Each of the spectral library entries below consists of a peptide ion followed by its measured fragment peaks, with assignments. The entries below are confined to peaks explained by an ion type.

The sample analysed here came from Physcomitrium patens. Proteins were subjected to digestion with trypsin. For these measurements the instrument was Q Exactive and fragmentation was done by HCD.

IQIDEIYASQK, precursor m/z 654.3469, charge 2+
101.072 18 immonium Q
129.102 15 y1-H2O
225.124 20 b2-NH3
242.150 100 b2
358.160 15 int. IDE
362.203 23 y3
596.302 26 y5
709.397 18 y6
953.456 34 y8
1066.550 81 y9
Conf.: very high, 99%

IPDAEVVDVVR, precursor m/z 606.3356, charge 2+
175.119 35 y1
284.122 43 int. PDA
373.259 22 y3
512.232 28 int. PDAEV
549.789 100 y10(2+)
587.346 59 y5
686.411 39 y6
815.461 31 y7
886.498 63 y8
1001.522 57 y9
1098.577 56 y10
Conf.: very high, 99%